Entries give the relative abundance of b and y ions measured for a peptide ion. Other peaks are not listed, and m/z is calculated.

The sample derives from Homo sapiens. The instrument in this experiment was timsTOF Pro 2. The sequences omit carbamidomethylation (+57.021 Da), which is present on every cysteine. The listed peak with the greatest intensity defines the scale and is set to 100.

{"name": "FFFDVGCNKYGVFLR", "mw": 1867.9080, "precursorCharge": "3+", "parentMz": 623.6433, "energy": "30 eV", "mz": [1213.6146,1156.5931,882.5196,861.4271,787.8928,754.4246,714.3586,656.8452,607.3110,591.3613,578.8002,557.2394,534.3398,498.7849,435.2714,295.1441,288.2030], "intensity": [18,43,18,46,70,39,57,100,82,68,98,18,70,41,98,38,36], "ann": ["y10","y9","y7","y14++","y13++","y6","y12++","y11++","y10++","y5","y9++","b4","y4","y8++","y3","b2","y2"]}

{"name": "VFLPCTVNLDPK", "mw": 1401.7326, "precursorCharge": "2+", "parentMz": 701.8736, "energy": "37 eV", "mz": [1303.6715,1156.6030,1044.5547,1043.5190,946.4662,786.4356,685.3879,586.3195,472.2766,457.2809,360.2282,247.1441,244.1656], "intensity": [11,11,27,53,78,57,55,41,11,14,11,80,100], "ann": ["y11","y10","b9","y9","y8","y7","y6","y5","y4","b4","b3","b2","y2"]}

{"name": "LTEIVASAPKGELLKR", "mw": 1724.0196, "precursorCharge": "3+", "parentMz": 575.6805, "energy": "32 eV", "mz": [1268.7686,1098.6630,1011.6309,940.5938,843.5411,806.4750,785.4404,755.9512,715.4461,691.4299,658.4246,634.8879,627.3712,585.3537,549.8351,529.3820,470.8005,457.2657,422.2742,344.1816], "intensity": [29,43,6,15,16,33,6,37,22,60,6,23,24,69,21,15,100,19,19,28], "ann": ["y12","y10","y9","y8","y7","y15++","b8","y14++","y6","y13++","y5","y12++","b6","y11++","y10++","y4","y8++","b4","y7++","b3"]}

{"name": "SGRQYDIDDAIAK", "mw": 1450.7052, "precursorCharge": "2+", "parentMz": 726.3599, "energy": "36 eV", "mz": [1305.6069,1234.5698,1121.4858,1050.4487,935.4218,860.4360,820.3948,745.4091,707.3107,592.2838,517.2980,429.2205,402.2711,331.2340,218.1499], "intensity": [42,41,57,14,59,9,32,52,46,21,100,45,11,65,72], "ann": ["b12","b11","b10","b9","b8","y8","b7","y7","b6","b5","y5","b4","y4","y3","y2"]}